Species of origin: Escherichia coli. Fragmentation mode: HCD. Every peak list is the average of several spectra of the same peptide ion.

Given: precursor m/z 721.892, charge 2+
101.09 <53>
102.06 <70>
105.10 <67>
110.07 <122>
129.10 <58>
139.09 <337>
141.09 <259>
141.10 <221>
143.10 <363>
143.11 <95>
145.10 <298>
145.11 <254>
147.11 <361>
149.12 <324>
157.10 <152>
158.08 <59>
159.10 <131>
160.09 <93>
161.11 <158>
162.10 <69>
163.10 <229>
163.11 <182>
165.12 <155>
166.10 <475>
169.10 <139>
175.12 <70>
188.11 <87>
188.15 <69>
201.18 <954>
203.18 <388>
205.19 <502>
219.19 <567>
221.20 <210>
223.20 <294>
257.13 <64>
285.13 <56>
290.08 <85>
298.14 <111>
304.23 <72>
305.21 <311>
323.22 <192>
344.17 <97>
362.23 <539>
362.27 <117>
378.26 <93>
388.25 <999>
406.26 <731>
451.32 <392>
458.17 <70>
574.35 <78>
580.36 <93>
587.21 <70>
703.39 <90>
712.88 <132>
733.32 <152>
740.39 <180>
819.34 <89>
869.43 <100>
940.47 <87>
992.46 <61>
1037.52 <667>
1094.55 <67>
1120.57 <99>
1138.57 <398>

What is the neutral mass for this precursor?
By the relation M = (m/z − 1.00728) × 2, M is 1441.769 Da.

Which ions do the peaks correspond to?
406.26 -> b1+, 1037.52 -> y6+, 451.32 -> y1+, 305.21 -> intact tag, 740.39 -> y3+, 712.88 -> parent-H2O++, 869.43 -> y4+, 580.36 -> y2+, 378.26 -> a1+, 703.39 -> b4+, 940.47 -> y5+, 574.35 -> b3+, 102.06 -> immonium E, 992.46 -> b6+

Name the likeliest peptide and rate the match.
[iTRAQ8plex]-TPAEC[Carbamidomethyl]EK[iTRAQ8plex] (prob. 99%)

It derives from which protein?
Endonuclease 4 (nfo, P0A6C1), residues 192 to 198.

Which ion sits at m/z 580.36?
For m/z 580.36, the assignment is y2+: the last 2 residues (EK), charge 1+.